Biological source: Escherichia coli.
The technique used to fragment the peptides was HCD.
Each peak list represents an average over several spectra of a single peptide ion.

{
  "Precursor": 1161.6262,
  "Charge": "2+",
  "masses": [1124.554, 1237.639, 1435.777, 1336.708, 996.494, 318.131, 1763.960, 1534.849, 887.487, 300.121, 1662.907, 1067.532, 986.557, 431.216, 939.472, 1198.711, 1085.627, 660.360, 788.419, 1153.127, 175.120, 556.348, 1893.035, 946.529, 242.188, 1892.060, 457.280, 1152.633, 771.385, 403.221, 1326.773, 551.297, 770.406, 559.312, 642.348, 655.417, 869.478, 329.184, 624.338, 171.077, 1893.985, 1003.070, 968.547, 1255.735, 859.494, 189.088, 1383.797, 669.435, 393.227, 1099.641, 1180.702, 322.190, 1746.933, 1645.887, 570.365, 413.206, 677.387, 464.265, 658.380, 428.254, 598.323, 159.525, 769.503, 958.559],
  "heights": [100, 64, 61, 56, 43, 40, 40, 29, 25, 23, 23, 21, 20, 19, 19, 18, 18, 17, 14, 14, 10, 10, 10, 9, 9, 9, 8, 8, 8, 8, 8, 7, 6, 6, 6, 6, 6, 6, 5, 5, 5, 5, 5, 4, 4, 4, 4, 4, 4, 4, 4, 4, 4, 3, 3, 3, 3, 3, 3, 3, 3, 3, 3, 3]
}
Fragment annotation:
y1 +R	175.120
y2 +F	322.190
y3 +A	393.227
y4 +A	464.265
y5 +S	551.297
y7 +GY	771.385
y9 +PA	939.472
y10 +G	996.494
y11 +A	1067.532
y12 +G	1124.554
y13 +L	1237.639
y14 +V	1336.708
y15 +V	1435.777
y16 +V	1534.849
y17 +Q	1662.907
y18 +T	1763.960
y19 +K	1892.060
y19^2+	946.529
y20^2+ +I	1003.070
b2 +ST	189.088
b3 +E	318.131
b4 +I	431.216
b5 +K	559.312
b6 +T	660.360
b7 +Q	788.419
b8 +V	887.487
b9 +V	986.557
b10 +V	1085.627
b11 +L	1198.711
b12 +G	1255.735
b13 +A	1326.773
b14 +G	1383.797
y17-17	1645.887
y18-17	1746.933
b2-18	171.077
b3-18	300.121
b4-18	413.206
b6-18	642.348
b7-18	770.406
b8-18	869.478
b9-18	968.547
b11-18	1180.702
a4	403.221
a8	859.494
a9	958.559
precursor-18^2+	1152.633
precursor-17^2+	1153.127
internal-IK	242.188
internal-TQV	329.184
internal-TQVV	428.254
internal-KTQV	457.280
y19 M+1	1893.035
What it could be: {"STEIKTQVVVLGAGPAGYSAAFR": "99%"}
Modifications: none | Calculated monoisotopic mass: 2321.2379 Da | Intensity explained: 94% | Protein: Dihydrolipoyl dehydrogenase (lpdA, P0A9P0) | Protein's organism: Escherichia coli